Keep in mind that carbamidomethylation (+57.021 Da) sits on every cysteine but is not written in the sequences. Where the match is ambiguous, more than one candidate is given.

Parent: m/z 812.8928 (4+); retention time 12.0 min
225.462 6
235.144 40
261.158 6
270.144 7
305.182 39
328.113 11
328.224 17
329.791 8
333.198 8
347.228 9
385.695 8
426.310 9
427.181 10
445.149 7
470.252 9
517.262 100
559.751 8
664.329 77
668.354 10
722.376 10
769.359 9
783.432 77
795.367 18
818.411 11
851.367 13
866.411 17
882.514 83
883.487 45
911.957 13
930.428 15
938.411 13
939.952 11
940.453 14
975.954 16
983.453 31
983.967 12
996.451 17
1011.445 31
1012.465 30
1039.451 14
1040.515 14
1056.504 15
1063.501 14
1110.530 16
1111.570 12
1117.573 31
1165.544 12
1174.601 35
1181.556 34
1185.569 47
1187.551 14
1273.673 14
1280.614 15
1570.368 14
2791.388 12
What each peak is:
305.182,y3
328.113,internal-PDD
328.224,b3
427.181,internal-PDDV
517.262,y5
664.329,y6
783.432,b7
795.367,b15 2+
911.957,b17-NH3 2+
975.954,b18-H2O 2+
1011.445,y9
1110.530,b10-H2O
1181.556,y11
1185.569,b11
1280.614,y12
ID: TLLKPDDVMDGVASM[Oxidation]IHEVGIEAM[Oxidation]FPDGTK - very low, 35% or TLLKPDDVM[Oxidation]DGVASM[Oxidation]IHEVGIEAMFPDGTK - very low, 30% or TLLKPDDVM[Oxidation]DGVASMIHEVGIEAM[Oxidation]FPDGTK - very low, 25%
Neutral mass: 3247.542 Da

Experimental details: Conditions of this sample: organism: Helicobacter pylori. Cleavage enzyme: trypsin.